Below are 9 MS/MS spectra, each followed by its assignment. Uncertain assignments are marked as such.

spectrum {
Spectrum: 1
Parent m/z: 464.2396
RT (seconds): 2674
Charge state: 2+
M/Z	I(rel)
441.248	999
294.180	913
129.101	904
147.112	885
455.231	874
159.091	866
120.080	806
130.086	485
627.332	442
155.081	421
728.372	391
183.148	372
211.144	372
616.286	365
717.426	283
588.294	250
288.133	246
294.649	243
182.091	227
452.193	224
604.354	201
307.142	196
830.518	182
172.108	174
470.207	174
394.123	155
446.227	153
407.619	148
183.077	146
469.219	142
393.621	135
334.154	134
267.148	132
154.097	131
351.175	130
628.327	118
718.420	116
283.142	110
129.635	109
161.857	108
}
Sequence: QATWFFK (95%)
Modified residues: none
Share of listed intensity explained: 68%
Cleavages seen: 5 of 6
Peaks accounted for: 120.080 = immonium F; 129.101 = y1-H2O; 130.086 = y1-NH3; 147.112 = y1; 159.091 = immonium W; 172.108 = a2; 182.091 = b2-H2O; 183.077 = b2-NH3; 283.142 = b3-H2O; 288.133 = internal-TW; 294.180 = y2; 334.154 = internal-WF; 441.248 = y3; 455.231 = prec-H2O^2; 469.219 = b4-H2O; 616.286 = b5-H2O; 627.332 = y4; 728.372 = y5

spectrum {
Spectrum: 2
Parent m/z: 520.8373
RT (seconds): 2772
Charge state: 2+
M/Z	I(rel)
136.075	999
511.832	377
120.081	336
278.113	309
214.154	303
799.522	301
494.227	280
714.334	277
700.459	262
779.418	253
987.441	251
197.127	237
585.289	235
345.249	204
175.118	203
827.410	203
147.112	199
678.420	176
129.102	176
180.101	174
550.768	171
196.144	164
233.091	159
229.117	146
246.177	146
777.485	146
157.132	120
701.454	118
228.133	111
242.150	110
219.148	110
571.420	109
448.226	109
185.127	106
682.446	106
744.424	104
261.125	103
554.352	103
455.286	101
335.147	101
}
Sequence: QIVELIVVK (95%)
Modified residues: none
Share of listed intensity explained: 33%
Cleavages seen: 6 of 8
Peaks accounted for: 129.102 = y1-H2O; 147.112 = y1; 214.154 = a2; 242.150 = b2; 246.177 = y2; 345.249 = y3; 455.286 = internal-IVEL; 511.832 = prec-H2O^2; 571.420 = y5; 678.420 = b6-H2O; 682.446 = y6-H2O; 700.459 = y6; 777.485 = b7-H2O; 799.522 = y7

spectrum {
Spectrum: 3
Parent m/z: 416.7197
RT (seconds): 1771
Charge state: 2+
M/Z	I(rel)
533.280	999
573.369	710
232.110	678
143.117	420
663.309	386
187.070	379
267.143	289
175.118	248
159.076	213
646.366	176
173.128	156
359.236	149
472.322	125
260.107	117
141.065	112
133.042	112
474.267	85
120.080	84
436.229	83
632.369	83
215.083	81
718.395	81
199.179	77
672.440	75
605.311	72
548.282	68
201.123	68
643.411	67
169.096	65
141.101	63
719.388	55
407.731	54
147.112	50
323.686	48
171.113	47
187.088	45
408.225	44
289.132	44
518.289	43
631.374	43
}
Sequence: GELPNFR (60%)
Peaks accounted for: 120.080 = immonium F; 159.076 = a2; 175.118 = y1; 187.070 = b2; 267.143 = y4^2; 323.686 = y5^2; 436.229 = y3; 533.280 = y4; 646.366 = y5

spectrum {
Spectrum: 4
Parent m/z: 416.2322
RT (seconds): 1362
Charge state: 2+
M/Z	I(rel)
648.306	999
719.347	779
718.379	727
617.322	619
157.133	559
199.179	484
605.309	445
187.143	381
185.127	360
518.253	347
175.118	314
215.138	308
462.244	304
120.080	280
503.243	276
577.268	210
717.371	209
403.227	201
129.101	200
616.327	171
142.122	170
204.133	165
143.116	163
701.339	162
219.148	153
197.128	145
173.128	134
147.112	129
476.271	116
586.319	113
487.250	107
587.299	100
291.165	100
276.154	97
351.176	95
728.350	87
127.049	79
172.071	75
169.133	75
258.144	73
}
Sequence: LTVDVER (90%)
Modified residues: none
Share of listed intensity explained: 24%
Cleavages seen: 4 of 6
Peaks accounted for: 175.118 = y1; 187.143 = a2; 197.128 = b2-H2O; 215.138 = b2; 351.176 = y6-NH3^2; 403.227 = y3; 518.253 = y4; 617.322 = y5; 701.339 = y6-NH3

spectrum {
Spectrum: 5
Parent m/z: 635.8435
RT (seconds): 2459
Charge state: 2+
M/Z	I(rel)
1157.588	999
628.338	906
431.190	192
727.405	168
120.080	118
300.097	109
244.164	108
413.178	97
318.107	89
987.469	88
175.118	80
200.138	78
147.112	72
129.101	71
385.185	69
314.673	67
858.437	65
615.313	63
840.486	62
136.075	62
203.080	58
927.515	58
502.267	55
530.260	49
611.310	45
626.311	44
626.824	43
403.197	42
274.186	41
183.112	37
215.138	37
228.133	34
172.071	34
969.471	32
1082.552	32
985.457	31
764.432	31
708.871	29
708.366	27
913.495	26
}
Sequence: unknown

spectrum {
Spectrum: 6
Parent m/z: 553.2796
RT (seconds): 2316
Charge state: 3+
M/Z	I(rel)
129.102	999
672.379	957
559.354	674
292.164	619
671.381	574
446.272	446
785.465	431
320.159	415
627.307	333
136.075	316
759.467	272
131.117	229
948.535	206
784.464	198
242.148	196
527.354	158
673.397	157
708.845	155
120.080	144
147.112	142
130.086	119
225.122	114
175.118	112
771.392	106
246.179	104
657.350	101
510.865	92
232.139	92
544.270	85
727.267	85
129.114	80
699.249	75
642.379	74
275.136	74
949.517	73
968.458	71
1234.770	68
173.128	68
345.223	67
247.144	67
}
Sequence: LQYPDDFHDPAIVK (90%)
Modified residues: none
Share of listed intensity explained: 31%
Cleavages seen: 6 of 13
Peaks accounted for: 120.080 = immonium F; 129.102 = y1-H2O; 130.086 = y1-NH3; 136.075 = immonium Y; 147.112 = y1; 225.122 = b2-NH3; 242.148 = b2; 246.179 = y2; 527.354 = y5; 627.307 = y11^2; 642.379 = y6; 708.845 = y12^2

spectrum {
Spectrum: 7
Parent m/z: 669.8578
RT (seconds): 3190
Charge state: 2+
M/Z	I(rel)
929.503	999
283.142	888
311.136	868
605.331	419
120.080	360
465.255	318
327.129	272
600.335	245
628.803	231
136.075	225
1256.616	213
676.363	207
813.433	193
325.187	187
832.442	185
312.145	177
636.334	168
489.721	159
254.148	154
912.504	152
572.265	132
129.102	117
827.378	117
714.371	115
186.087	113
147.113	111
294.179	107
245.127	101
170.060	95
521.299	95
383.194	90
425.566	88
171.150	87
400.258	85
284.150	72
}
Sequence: unassigned

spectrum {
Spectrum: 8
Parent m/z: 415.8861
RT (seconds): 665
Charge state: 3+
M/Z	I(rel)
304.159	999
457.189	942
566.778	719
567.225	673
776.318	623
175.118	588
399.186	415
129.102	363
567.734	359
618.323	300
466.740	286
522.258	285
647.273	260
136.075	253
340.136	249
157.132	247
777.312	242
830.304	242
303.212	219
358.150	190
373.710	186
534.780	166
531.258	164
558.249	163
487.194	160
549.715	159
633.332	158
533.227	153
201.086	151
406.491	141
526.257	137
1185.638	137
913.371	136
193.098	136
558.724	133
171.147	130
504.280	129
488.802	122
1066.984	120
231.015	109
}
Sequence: LAEADKNETVR (98%)
Modified residues: none
Share of listed intensity explained: 26%
Cleavages seen: 7 of 10
Peaks accounted for: 157.132 = a2; 175.118 = y1; 373.710 = y6^2; 466.740 = y8^2; 504.280 = y4; 522.258 = y9-H2O^2; 531.258 = y9^2; 566.778 = y10^2; 618.323 = y5

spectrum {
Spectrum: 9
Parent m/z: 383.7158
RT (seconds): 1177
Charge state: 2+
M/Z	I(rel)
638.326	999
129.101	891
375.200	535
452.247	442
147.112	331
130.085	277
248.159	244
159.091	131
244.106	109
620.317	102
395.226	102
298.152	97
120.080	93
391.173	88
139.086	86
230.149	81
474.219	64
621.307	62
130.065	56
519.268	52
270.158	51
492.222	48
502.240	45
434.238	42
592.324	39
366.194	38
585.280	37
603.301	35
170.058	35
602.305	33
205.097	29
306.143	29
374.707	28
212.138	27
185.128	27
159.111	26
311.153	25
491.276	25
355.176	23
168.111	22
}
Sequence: KTTTSTK (45%)
Peaks accounted for: 129.101 = y1-H2O; 130.085 = y1-NH3; 147.112 = y1; 212.138 = b2-H2O; 230.149 = b2; 248.159 = y2; 311.153 = y6-NH3^2; 374.707 = prec-H2O^2; 375.200 = prec-NH3^2; 491.276 = a5; 502.240 = b5-NH3; 519.268 = b5; 592.324 = a6; 602.305 = b6-H2O; 603.301 = b6-NH3; 620.317 = b6; 621.307 = y6-NH3; 638.326 = y6

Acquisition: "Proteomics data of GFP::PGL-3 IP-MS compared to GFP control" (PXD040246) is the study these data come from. The sample comes from Caenorhabditis elegans. Conditions of this sample: material: embryos; treatment: heat stress (26 °C); extract: GFP-Trap immunoprecipitation. Digestion: trypsin. Spectra were acquired by HCD fragmentation; the instrument was Orbitrap Exploris 480.